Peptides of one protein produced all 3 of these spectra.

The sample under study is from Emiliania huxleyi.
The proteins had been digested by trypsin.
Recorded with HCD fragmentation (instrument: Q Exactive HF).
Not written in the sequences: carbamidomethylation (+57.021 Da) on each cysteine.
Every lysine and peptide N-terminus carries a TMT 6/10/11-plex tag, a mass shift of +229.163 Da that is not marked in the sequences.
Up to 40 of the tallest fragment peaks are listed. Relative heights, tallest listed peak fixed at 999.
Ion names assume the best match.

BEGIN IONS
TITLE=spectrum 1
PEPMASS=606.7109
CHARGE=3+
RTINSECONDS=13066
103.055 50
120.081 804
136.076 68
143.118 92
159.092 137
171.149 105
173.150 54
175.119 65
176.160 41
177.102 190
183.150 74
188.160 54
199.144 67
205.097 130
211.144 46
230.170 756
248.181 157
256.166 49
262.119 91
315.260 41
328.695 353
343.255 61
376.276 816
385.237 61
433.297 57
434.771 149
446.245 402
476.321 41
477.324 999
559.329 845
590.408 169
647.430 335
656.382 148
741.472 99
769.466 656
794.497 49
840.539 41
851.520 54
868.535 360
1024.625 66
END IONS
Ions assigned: y1 (376.276), y2 (477.324), y3 (590.408), y4 (647.430), y5 (794.497), y6 (851.520), b2 (446.245), b3 (559.329), b4 (656.382), b5 (769.466), b6 (868.535), b8 (1024.625), a5 (741.472), a6 (840.539), int VV-CO (171.149), int GF-CO (177.102), int LP-CO (183.150), int VV (199.144), int GF (205.097), int LP (211.144), int VVG (256.166), int GFG (262.119), F immonium (120.081), cleaved tag (230.170)
Candidates, best first: {"TDLPIVVGFGITK": "99%"}

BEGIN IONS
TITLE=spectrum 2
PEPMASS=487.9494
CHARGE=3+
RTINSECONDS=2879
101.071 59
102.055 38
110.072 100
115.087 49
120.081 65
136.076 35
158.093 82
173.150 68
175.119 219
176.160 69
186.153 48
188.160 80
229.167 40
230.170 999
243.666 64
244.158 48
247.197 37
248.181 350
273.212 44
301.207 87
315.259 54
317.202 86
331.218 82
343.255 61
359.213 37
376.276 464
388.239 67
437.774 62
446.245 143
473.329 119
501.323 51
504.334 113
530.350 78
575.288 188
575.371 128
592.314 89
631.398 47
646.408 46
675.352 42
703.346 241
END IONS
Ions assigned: y1 (376.276), y2 (504.334), y3 (575.371), y4 (646.408), b1 (317.202), b2 (446.245), b3 (575.288), b4 (703.346), y2-NH3²⁺ (244.158), a4 (675.352), Q immonium (101.071), E immonium (102.055), cleaved tag (230.170)
Candidates, best first: {"SEEQLAAQK": "99%"}

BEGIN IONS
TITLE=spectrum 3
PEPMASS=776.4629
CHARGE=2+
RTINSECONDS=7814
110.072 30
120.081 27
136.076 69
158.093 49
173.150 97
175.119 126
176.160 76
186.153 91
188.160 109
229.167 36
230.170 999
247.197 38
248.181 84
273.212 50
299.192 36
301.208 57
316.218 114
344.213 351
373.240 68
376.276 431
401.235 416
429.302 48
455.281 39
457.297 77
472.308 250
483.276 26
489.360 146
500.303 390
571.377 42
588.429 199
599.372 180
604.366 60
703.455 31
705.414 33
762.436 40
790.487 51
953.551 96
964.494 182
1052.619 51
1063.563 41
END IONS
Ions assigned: y1 (376.276), y2 (489.360), y3 (588.429), y4 (703.455), y5 (790.487), y6 (953.551), y7 (1052.619), b1 (344.213), b2 (401.235), b3 (500.303), b4 (599.372), b5 (762.436), b7 (964.494), b8 (1063.563), b3-NH3 (483.276), a1 (316.218), a2 (373.240), a3 (472.308), a4 (571.377), Y immonium (136.076), cleaved tag (230.170)
Candidates, best first: {"NGVVYSDVLK": "99%"}

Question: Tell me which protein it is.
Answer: Tryptophan synthase (EMIHUDRAFT_427526, R1C2B5).

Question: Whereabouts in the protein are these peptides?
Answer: NGVVYSDVLK (75-84), TDLPIVVGFGITK (226-238), SEEQLAAQK (297-305).

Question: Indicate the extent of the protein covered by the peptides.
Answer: 32 out of 753 residues (4%).